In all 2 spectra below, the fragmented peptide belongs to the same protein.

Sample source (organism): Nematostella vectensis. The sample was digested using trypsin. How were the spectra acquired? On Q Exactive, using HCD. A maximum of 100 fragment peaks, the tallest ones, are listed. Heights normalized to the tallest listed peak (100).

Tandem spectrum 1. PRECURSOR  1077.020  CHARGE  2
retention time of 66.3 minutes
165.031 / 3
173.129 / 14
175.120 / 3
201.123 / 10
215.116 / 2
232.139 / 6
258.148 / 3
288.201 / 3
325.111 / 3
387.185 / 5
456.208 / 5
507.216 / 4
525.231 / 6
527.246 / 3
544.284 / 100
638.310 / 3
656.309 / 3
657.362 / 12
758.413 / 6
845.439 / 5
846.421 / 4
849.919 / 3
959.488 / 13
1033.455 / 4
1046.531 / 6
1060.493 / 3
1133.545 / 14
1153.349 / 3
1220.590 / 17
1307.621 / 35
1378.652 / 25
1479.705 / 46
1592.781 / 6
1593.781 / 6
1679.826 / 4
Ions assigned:
y1 +R: 175.120
y2 +G: 232.139
y5 +PSQ: 544.284
y6 +L: 657.362
y7 +T: 758.413
y8 +S: 845.439
y10 +GG: 959.488
y11 +S: 1046.531
y12 +S: 1133.545
y13 +S: 1220.590
y14 +S: 1307.621
y15 +A: 1378.652
y16 +T: 1479.705
y17 +I: 1592.781
y18 +S: 1679.826
b2 +SI: 201.123
b4 +AD: 387.185
b9: 846.421
y2-17: 215.116
b5-18: 456.208
a2: 173.129
y17 13C: 1593.781
Leading candidate: SIADSSITASSSSGGSTLPSQGR
Conf.: very strong

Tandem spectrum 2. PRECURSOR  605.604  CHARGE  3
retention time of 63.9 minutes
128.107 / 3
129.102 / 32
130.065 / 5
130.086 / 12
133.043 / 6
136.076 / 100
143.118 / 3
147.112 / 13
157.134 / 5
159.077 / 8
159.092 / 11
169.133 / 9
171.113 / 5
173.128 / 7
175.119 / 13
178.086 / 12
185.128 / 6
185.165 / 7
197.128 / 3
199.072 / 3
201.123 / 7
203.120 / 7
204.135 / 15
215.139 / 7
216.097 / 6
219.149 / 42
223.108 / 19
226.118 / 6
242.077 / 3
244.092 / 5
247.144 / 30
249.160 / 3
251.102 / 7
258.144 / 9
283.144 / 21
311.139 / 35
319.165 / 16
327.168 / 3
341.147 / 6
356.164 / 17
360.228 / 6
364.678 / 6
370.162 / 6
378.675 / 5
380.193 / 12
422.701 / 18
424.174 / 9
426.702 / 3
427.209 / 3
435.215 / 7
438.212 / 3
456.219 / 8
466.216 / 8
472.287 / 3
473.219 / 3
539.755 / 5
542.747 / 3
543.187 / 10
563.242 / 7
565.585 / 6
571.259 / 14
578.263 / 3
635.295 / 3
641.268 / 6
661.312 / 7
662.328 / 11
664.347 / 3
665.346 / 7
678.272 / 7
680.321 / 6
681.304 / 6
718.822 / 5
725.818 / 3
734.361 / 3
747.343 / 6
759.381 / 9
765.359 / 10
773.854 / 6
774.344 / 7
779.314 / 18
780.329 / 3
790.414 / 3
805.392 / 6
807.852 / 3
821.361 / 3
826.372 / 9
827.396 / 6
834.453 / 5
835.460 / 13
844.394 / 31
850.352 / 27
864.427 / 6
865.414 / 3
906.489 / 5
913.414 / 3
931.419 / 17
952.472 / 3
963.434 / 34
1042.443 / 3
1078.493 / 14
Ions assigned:
y1 +K: 147.112
y2 +G: 204.135
y3 +N(+0.98): 319.165
y4 +H: 456.219
y6 +YQ: 747.343
y7 +P: 844.394
y7(2+): 422.701
y8 +S: 931.419
y8(2+): 466.216
y9 +F: 1078.493
y9(2+): 539.755
y12(2+) +GSV: 661.312
y13(2+) +D: 718.822
y15(2+) +SQ: 826.372
b2 +YS: 251.102
y1-18: 129.102
y1-17: 130.086
y4-18: 438.212
y8-18: 913.414
y14-18(2+): 773.854
y14-17(2+): 774.344
a2: 223.108
internal-PYQHN(+0.98): 641.268
Y immonium: 136.076
Leading candidate: YSQDGSVFSPYQHN(+0.98)GK
Conf.: very strong

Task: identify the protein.
Uncharacterized protein (NEMVEDRAFT_v1g247592, A7SV43).

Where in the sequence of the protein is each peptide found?
SIADSSITASSSSGGSTLPSQGR (189-211), YSQDGSVFSPYQHNGK (1057-1072).

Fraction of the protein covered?
Covered: 39 of 1323 residues = 3%.